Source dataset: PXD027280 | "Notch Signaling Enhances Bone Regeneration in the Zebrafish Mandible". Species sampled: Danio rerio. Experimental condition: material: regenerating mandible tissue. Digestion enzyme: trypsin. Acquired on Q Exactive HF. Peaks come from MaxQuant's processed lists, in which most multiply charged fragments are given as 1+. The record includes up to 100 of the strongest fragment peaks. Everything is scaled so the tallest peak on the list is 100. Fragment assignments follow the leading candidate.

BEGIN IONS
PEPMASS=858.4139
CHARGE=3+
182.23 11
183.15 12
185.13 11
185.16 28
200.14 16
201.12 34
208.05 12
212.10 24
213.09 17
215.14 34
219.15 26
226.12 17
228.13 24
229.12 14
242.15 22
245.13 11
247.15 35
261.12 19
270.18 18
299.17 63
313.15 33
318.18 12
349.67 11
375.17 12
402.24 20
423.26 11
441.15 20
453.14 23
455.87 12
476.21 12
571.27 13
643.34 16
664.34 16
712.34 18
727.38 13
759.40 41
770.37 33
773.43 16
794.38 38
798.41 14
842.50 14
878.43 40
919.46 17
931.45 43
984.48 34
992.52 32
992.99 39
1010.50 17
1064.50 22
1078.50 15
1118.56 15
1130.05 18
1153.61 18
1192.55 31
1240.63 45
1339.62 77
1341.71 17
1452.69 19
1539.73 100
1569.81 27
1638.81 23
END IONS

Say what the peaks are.
y12+	1539.73
y10+	1339.62
b3+	299.17
y7+	931.45
y6+	794.38
y16++	984.48
y12++	770.37
y9+	1192.55
y13+	1638.81
y17++	1064.50
y3+	402.24
y11+	1452.69
y8+	1078.50

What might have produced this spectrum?
GIQFC[Carbamidomethyl]TDLVSLFNFHNYDNLR (confidence 99%)

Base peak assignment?
mz=1539.73; ion=y12+; description=the last 12 residues (SLFNFHNYDNLR), charge 1+

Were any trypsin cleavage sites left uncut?
No missed sites.

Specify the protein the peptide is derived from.
glutaminase (glsb, A0A8N7TDH1), residues 480 to 500.